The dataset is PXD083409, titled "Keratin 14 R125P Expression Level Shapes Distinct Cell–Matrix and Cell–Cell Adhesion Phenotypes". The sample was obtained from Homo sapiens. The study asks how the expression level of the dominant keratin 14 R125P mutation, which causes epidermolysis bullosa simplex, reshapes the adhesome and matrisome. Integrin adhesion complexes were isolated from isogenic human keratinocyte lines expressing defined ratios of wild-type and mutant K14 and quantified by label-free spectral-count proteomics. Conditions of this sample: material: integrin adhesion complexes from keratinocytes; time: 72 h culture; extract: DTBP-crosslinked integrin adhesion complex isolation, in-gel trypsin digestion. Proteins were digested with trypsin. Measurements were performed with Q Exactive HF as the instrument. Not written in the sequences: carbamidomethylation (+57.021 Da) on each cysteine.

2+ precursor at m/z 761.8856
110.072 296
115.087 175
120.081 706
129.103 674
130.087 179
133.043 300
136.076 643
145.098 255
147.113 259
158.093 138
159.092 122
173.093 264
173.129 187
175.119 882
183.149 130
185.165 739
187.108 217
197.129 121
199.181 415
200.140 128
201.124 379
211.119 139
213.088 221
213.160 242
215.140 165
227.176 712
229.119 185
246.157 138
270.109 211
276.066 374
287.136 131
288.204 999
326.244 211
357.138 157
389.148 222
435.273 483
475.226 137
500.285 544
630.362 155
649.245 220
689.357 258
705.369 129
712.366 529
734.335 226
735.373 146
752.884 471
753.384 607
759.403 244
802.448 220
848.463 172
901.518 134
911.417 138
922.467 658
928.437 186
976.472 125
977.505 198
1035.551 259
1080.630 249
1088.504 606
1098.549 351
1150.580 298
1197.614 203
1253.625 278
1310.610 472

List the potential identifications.
VICDIYENLDLR
Posterior probability: 0.99
Alternative assignments: none close

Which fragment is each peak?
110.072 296 ?
115.087 175 ?
120.081 706 ?
129.103 674 ?
130.087 179 ?
133.043 300 Imm-C(cam)
136.076 643 Imm-Y
145.098 255 ?
147.113 259 ?
158.093 138 y1-NH3+
159.092 122 ?
173.093 264 ?
173.129 187 ?
175.119 882 y1+
183.149 130 ?
185.165 739 a2+
187.108 217 ?
197.129 121 ?
199.181 415 ?
200.140 128 ?
201.124 379 ?
211.119 139 ?
213.088 221 ?
213.160 242 b2+
215.140 165 ?
227.176 712 ?
229.119 185 ?
246.157 138 ?
270.109 211 ?
276.066 374 ?
287.136 131 ?
288.204 999 y2+
326.244 211 ?
357.138 157 ?
389.148 222 int(ICD)
435.273 483 ?
475.226 137 ?
500.285 544 ?
630.362 155 y5+
649.245 220 ?
689.357 258 ?
705.369 129 ?
712.366 529 ?
734.335 226 ?
735.373 146 ?
752.884 471 precursor-H2O++
753.384 607 precursor-H2O++ isotope
759.403 244 y6+
802.448 220 ?
848.463 172 ?
901.518 134 ?
911.417 138 ?
922.467 658 y7+
928.437 186 ?
976.472 125 ?
977.505 198 ?
1035.551 259 y8+
1080.630 249 ?
1088.504 606 ?
1098.549 351 ?
1150.580 298 y9+
1197.614 203 ?
1253.625 278 ?
1310.610 472 y10+

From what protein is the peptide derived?
Isoform 2 of Actin-binding LIM protein 3 (ABLIM3, O94929-2), residues 294 to 305; it is shared, with other genes numbering 1.

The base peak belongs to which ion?
For m/z 288.204, the assignment is y2+: the last 2 residues (LR), charge 1+.

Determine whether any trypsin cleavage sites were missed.
It has none.